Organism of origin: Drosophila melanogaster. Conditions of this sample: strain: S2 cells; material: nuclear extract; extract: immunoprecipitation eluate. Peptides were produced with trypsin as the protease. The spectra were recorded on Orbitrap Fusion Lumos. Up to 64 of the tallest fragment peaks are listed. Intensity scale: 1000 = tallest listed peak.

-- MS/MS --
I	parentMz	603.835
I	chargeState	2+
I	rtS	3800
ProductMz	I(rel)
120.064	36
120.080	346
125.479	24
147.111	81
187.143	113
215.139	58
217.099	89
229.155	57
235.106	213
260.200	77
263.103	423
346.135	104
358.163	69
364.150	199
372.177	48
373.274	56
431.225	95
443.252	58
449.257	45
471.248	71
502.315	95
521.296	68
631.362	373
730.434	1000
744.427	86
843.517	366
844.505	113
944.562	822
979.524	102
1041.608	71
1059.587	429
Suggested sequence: FDTLVEEIIK
ID confidence: secure
Modifications: none; Formula: C56H91N11O18; Explained intensity: 84%; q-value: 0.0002; From protein: Eukaryotic translation initiation factor 4G1, isoform B (eIF4G1, A8DZ29); Protein's organism: Drosophila melanogaster; Residues the ladder does not order: none
Peaks accounted for: 730.434: y6; 944.562: y8; 1059.587: y9; 263.103: b2; 631.362: y5; 843.517: y7; 120.080: imm F; 235.106: a2; 364.150: b3; 187.143: int. TL-CO; 346.135: b3-H2O; 502.315: y4; 147.111: y1; 260.200: y2; 521.296: y9-H2O^2; 215.139: int. TL; 373.274: y3; 372.177: int. EEI